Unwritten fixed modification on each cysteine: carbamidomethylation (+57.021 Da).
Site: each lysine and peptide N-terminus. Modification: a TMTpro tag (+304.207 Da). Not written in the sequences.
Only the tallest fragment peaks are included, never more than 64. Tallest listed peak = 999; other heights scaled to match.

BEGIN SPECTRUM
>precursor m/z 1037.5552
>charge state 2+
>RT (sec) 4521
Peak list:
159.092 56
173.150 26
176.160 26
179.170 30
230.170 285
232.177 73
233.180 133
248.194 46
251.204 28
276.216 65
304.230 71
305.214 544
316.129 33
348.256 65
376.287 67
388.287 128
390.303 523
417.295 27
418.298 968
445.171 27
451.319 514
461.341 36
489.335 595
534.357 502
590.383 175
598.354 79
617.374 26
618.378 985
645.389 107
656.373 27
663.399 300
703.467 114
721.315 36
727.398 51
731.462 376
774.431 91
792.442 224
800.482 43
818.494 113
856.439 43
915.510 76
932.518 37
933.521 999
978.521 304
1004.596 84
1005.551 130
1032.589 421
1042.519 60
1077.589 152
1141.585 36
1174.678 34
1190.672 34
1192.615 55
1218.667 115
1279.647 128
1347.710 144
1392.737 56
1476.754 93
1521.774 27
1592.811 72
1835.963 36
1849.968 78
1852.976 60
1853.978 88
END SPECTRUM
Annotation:
* 451.32 = y1+
* 598.35 = y2+
* 727.40 = y3+
* 856.44 = y4+
* 1042.52 = y5+
* 1141.59 = y6+
* 418.30 = b1+
* 489.34 = b2+
* 618.38 = b3+
* 731.46 = b4+
* 818.49 = b5+
* 933.52 = b6+
* 1032.59 = b7+
* 1218.67 = b8+
* 1347.71 = b9+
* 1476.75 = b10+
* 534.36 = y2-CH4SO+
* 663.40 = y3-CH4SO+
* 792.44 = y4-CH4SO+
* 978.52 = y5-CH4SO+
* 1077.59 = y6-CH4SO+
* 1192.62 = y7-CH4SO+
* 1279.65 = y8-CH4SO+
* 1392.74 = y9-CH4SO+
* 1521.77 = y10-CH4SO+
* 1592.81 = y11-CH4SO+
* 800.48 = b5-H2O+
* 915.51 = b6-H2O+
* 390.30 = a1+
* 461.34 = a2+
* 590.38 = a3+
* 703.47 = a4+
* 1004.60 = a7+
* 1190.67 = a8+
* 1005.55 = precursor-CH4SO++
* 316.13 = internal WE
* 445.17 = internal WEE
* 159.09 = imm. W
* 305.21 = cleaved tag
Best match: LAEISDVWEEM[Oxidation]K, 99%
Molecular formula: C80[13C]14H150N16[15N]4O29S | Calculated mass: 2073.0949 Da | Intensity explained: 85% | Bonds covered: 11 of 11 | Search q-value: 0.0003 | Protein match: Spectrin beta chain (Sptbn1, A6JQC5) | Protein positions: 1037-1048 | Organism: Rattus norvegicus | Order not shown by the fragments: none

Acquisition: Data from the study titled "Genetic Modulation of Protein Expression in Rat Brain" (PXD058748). Organism of origin: Rattus norvegicus. Experimental condition: material: whole brain. enzyme=trypsin. The mass spectrometer used was Orbitrap Fusion, with HCD as the fragmentation method.